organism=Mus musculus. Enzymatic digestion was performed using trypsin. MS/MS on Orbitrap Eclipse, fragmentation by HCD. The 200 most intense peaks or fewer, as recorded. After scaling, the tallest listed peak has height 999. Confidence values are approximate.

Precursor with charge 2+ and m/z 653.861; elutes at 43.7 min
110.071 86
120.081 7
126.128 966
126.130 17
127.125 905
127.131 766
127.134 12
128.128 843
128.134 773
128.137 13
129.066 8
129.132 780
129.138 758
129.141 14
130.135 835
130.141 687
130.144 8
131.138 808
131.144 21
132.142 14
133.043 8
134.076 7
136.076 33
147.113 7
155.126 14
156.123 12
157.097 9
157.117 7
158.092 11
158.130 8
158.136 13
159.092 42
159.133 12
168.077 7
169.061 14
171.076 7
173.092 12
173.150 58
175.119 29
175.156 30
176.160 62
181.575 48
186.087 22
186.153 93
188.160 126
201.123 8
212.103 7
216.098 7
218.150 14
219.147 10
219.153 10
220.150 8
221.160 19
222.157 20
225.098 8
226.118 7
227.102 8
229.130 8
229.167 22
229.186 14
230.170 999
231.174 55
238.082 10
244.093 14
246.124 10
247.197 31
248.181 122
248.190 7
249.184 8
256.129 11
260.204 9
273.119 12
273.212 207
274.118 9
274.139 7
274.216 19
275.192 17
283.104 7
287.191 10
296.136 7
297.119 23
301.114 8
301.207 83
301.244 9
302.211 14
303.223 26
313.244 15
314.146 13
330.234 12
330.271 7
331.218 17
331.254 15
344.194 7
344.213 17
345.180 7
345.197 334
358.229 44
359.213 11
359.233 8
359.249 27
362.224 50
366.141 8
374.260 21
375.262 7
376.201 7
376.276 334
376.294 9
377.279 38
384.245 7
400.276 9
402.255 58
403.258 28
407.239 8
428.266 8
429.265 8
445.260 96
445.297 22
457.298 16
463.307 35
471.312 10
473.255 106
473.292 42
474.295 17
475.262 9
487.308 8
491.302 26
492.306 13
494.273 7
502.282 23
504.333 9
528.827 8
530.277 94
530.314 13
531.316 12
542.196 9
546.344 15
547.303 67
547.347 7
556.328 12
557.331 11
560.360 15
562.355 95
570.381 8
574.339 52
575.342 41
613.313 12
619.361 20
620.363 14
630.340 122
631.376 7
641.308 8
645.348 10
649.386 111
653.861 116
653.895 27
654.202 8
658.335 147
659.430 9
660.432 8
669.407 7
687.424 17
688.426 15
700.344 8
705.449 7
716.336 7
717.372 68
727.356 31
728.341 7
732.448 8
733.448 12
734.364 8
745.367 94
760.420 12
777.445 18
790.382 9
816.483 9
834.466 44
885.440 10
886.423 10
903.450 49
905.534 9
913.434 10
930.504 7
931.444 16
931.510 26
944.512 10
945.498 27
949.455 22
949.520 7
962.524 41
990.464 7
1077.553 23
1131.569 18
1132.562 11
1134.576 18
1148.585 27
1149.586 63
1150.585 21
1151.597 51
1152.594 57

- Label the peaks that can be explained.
    376.276 y1
  562.355 y2
  649.386 y3
  777.445 y4
  834.466 y5
  962.524 y6
  345.197 b1
  473.255 b2
  530.277 b3
  658.335 b4
  745.367 b5
  931.444 b6
  359.249 y1-NH3
  631.376 y3-H2O
  760.420 y4-NH3
  944.512 y6-H2O
  945.498 y6-NH3
  641.308 b4-NH3
  727.356 b5-H2O
  728.341 b5-NH3
  913.434 b6-H2O
  445.260 a2
  502.282 a3
  630.340 a4
  717.372 a5
  903.450 a6
  645.348 p-NH3^2+
  653.861 p^2+
  273.119 int. GQS
  314.146 int. QGQ
  159.092 immonium W
  230.170 whole tag
  126.128 tag reporter
  126.130 tag reporter
  127.125 tag reporter
  127.131 tag reporter
  127.134 tag reporter
  128.128 tag reporter
  128.134 tag reporter
  128.137 tag reporter
  129.132 tag reporter
  129.138 tag reporter
  129.141 tag reporter
  130.135 tag reporter
  130.141 tag reporter
  130.144 tag reporter
  131.138 tag reporter
  131.144 tag reporter
  132.142 tag reporter isotope
  231.174 whole tag isotope
  377.279 y1 isotope

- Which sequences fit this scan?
  [TMT6plex]-DQGQSWK[TMT6plex], very high